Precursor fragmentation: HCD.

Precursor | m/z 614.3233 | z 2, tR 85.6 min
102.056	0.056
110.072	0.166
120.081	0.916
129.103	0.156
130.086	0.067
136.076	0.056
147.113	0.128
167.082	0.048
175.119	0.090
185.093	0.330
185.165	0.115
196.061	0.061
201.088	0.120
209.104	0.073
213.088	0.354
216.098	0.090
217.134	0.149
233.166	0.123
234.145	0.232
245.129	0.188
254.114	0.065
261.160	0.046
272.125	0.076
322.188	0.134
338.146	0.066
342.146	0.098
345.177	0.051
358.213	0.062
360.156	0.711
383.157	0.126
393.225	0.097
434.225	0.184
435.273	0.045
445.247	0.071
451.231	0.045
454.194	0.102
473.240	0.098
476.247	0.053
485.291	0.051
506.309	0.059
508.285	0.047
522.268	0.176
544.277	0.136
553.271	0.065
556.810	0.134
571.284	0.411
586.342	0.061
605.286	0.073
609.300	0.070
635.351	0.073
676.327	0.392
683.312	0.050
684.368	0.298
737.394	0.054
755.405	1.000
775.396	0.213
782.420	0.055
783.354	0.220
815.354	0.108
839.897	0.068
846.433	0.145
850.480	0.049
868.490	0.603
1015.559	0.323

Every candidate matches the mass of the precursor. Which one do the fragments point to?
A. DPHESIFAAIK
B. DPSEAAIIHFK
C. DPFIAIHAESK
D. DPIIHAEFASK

C
A count of matched b and y ions gives 5 for A, 5 for B, 14 for C and 6 for D.

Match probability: 99%
Fragment ions:
755.405 → y7
120.081 → imm. F
360.156 → b3
868.490 → y8
571.284 → y5
213.088 → b2
185.093 → a2
1015.559 → y9
684.368 → y6
234.145 → y2
245.129 → PF internal
434.225 → y4
110.072 → imm. H
129.103 → y1-H2O
217.134 → PF-CO internal
544.277 → b5
322.188 → AIH internal
556.810 → y10 2+
147.113 → y1
233.166 → FI-CO internal
201.088 → AE internal
473.240 → b4
342.146 → b3-H2O
393.225 → AIHA internal
209.104 → HA internal
445.247 → a4
130.086 → y1-NH3
338.146 → HAE internal
553.271 → y5-H2O
358.213 → PFI internal
102.056 → imm. E
737.394 → y7-H2O
345.177 → y3-H2O
850.480 → y8-H2O
508.285 → y9 2+
261.160 → FI internal
451.231 → IHAE internal
435.273 → IAIH internal